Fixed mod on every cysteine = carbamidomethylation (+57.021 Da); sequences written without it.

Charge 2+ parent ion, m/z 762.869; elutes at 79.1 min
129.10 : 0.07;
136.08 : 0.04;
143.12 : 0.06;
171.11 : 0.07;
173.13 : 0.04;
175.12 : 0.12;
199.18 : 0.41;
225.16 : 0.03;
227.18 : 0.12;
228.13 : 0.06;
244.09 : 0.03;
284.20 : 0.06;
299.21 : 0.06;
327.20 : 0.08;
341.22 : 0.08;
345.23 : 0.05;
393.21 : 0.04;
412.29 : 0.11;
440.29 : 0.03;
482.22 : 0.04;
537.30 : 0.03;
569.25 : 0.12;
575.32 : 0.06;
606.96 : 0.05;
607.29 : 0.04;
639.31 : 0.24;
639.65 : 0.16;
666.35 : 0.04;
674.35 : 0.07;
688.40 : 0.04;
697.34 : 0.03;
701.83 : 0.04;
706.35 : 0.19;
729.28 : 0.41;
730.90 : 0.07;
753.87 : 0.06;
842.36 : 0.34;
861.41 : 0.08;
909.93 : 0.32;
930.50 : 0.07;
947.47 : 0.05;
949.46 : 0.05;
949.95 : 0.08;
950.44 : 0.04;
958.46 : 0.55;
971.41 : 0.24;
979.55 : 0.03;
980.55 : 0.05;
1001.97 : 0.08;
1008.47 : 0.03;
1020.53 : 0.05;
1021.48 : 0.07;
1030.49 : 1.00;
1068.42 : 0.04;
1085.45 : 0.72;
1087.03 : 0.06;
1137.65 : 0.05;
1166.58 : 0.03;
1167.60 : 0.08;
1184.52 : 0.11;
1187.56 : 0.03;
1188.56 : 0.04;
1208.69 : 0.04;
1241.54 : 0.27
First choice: LGLGVNEICSCFR - confident
Backbone bonds with an ion: 10 of 12
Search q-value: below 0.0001
Source protein: Uncharacterized protein (KIW84_020886, A0A9D5B382)
Location: 307-319
Residues the ladder does not order: L1-G2, C11-F12
Explained peaks: y1 (175.12), y3 (482.22), y4 (569.25), y5 (729.28), y6 (842.36), y7 (971.41), y8 (1085.45), y9 (1184.52), y10 (1241.54), b2 (171.11), b3 (284.20), b4 (341.22), b5 (440.29), y8-17 (1068.42), b6-17 (537.30), b7-17 (666.35), a2 (143.12), a5 (412.29), precursor-18(2+) (753.87), internal GLG (228.13), internal GLGV (327.20)

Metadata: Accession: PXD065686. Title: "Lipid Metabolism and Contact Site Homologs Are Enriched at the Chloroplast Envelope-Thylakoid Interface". organism=Lathyrus oleraceus. The sample: material: chloroplast membrane fraction; extract: sucrose gradient membrane fraction, in-gel tryptic digest. Digestion protease: trypsin. Spectrometer: Orbitrap Eclipse.